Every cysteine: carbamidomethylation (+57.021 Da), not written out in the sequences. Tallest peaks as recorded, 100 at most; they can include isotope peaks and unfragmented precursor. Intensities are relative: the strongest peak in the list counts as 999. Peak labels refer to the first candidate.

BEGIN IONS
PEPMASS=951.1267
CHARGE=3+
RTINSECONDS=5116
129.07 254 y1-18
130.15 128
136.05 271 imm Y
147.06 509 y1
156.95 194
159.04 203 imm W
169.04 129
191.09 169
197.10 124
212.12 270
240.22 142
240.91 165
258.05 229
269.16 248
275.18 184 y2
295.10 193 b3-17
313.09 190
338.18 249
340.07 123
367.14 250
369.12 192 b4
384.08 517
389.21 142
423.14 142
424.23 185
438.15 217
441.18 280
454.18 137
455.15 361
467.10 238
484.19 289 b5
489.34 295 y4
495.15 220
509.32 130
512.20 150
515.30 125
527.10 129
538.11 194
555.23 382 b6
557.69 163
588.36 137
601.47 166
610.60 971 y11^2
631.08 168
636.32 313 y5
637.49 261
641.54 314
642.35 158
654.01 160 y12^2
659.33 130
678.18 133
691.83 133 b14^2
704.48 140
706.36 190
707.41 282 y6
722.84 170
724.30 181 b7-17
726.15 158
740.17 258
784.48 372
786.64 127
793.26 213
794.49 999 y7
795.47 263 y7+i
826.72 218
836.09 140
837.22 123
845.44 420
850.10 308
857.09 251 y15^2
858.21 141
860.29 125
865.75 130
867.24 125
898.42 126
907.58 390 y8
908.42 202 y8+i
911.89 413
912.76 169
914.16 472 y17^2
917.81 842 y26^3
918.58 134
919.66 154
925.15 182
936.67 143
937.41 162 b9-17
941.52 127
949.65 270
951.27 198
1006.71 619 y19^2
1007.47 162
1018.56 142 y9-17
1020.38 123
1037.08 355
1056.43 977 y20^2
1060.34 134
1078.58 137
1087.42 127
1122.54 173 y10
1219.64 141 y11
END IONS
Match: [Carbamyl]-GPNGDAWVNAGGKDYSPSQISAFTLQK, speculative

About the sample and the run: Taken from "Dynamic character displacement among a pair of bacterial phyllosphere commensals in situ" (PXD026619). Organisms in this study: Rhizobium sp. Leaf68 and Sphingomonas sp. Leaf257. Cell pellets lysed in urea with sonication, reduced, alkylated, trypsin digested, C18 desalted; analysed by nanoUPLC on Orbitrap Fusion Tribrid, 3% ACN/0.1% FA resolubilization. Enzyme: trypsin. Run on Orbitrap Fusion, fragmented with HCD. Low-resolution MS/MS; allow 0.5 m/z on fragment masses.